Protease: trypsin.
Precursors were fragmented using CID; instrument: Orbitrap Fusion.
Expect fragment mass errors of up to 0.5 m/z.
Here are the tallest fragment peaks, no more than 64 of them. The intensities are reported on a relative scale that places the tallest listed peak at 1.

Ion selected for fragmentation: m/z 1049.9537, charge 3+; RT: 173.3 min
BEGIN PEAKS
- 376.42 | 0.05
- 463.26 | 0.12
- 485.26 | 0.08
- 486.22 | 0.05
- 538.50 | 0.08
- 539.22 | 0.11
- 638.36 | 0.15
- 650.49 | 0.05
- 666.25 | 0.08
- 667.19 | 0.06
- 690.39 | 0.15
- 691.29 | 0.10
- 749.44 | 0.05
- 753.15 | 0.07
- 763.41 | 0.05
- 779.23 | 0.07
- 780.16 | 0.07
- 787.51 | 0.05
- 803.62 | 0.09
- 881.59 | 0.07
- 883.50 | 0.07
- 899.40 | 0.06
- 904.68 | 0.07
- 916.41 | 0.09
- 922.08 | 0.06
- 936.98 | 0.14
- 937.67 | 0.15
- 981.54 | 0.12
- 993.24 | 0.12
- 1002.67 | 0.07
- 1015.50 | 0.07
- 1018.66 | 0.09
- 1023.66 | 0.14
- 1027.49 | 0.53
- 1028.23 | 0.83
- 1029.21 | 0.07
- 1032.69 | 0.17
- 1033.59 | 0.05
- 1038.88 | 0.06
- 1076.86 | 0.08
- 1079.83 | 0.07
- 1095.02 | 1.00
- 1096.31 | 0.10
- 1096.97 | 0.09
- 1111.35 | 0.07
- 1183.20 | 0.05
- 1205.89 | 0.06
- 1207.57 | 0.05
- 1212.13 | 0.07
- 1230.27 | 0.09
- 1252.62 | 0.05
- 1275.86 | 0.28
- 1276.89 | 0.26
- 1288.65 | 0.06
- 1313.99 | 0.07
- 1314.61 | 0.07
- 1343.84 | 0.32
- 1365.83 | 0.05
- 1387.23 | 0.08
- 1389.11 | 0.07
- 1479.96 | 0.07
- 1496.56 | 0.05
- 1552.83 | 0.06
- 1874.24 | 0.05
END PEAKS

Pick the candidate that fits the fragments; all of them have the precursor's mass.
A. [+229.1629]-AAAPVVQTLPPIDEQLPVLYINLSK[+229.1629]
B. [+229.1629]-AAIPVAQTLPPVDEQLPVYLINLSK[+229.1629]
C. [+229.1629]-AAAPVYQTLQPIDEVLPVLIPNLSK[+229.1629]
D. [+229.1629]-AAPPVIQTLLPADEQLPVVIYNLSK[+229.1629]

B, which is [+229.1629]-AAIPVAQTLPPVDEQLPVYLINLSK[+229.1629]. b and y ion matches: 11 for A, 14 for B, 6 for C and 4 for D.

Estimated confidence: very high, 99%
Ion assignments: y16^2+ = 1027.49 | y9 = 1275.86 | y9 isotope = 1276.89 | y9^2+ = 638.36 | y4 = 690.39 | b16^2+ = 936.98 | y2 = 463.26 | b8 = 981.54 | y5 = 803.62 | y16-H2O^2+ = 1018.66 | y6 = 916.41 | b24^2+ = 1387.23 | b3 = 485.26 | y7 = 1079.83 | b11 = 1288.65 | y1 = 376.42